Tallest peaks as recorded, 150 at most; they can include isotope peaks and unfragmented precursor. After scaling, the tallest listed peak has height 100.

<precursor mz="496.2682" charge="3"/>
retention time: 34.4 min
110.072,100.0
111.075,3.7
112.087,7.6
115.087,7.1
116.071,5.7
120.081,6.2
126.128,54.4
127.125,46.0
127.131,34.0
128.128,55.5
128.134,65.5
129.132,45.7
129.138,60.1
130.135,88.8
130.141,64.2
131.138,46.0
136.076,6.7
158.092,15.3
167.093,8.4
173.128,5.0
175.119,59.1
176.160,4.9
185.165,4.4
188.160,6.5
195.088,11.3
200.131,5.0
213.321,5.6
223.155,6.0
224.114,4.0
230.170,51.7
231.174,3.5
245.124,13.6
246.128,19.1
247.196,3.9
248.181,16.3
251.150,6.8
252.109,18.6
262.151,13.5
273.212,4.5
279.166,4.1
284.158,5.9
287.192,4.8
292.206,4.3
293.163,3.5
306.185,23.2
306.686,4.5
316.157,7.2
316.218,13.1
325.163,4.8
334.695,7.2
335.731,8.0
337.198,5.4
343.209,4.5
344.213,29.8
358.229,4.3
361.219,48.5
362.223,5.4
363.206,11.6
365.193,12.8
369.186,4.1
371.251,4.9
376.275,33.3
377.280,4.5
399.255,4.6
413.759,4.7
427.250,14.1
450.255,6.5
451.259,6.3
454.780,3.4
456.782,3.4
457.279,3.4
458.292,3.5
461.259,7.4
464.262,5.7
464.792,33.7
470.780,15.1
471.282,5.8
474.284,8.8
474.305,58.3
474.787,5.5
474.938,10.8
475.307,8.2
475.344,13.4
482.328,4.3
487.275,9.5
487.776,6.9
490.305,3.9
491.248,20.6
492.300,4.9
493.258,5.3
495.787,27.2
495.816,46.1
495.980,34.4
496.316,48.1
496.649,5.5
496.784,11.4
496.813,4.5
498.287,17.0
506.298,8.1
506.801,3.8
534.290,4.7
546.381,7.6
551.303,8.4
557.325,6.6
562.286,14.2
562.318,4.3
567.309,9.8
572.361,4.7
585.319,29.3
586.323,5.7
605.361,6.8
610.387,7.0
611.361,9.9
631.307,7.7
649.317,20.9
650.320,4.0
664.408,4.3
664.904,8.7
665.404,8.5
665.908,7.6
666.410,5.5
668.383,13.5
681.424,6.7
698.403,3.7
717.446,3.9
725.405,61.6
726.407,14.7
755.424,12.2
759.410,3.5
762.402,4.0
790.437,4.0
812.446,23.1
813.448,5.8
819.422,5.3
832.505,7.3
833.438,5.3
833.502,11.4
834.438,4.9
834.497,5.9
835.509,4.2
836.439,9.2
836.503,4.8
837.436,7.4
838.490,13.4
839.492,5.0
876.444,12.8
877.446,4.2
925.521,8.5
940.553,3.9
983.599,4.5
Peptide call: [+229.1629]-NM[+15.9949]ASLGGHIVSR
Conf.: very high
Elemental formula: C59[13C]4H108N19[15N]O19S
Calculated mass: 1485.7925 Da
Precursor error: -6.5 ppm
Bonds covered: 11 of 11
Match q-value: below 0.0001
Marked peaks:
ion	m/z
imm. H	110.07
imm. H isotope	111.08
imm. R-NH3	112.09
reporter	126.13
reporter	127.13
reporter	127.13
reporter	128.13
reporter	128.13
reporter	129.13
reporter	129.14
reporter	130.14
reporter	130.14
reporter	131.14
y1-NH3	158.09
int. GH-CO	167.09
y1	175.12
int. GH	195.09
int. HI-CO	223.16
whole tag	230.17
whole tag isotope	231.17
y2-NH3	245.12
int. HI	251.15
int. GGH	252.11
y2	262.15
y5++	306.19
y5++ isotope	306.69
a1	316.22
y6++	334.70
y3-H2O	343.21
b1	344.21
y3	361.22
y3 isotope	362.22
y7++	363.21
int. LGGH	365.19
b2-CH4SO	427.25
y4-NH3	457.28
y4	474.31
p-CH4SO+++	474.94
y4 isotope	475.31
b2	491.25
b3-CH4SO	498.29
a3	534.29
b3	562.29
b4-CH4SO	585.32
b4-CH4SO isotope	586.32
y5	611.36
b4-H2O	631.31
b4	649.32
b4 isotope	650.32
y6	668.38
b5-CH4SO	698.40
y7	725.41
y7 isotope	726.41
b6-CH4SO	755.42
b5	762.40
b7-CH4SO	812.45
b7-CH4SO isotope	813.45
b6	819.42
y8	838.49
y8 isotope	839.49
b7	876.44
b7 isotope	877.45
y9	925.52

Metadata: The sample comes from Equus caballus. Sample conditions: strain: Warmblood; material: gluteus medius muscle; mixed groups: myofibrillar myopathy and control horses in one TMT10 set; extract: RIPA buffer protein extract, tryptic peptides. Peptides were produced with trypsin as the protease. Acquired on Q Exactive HF.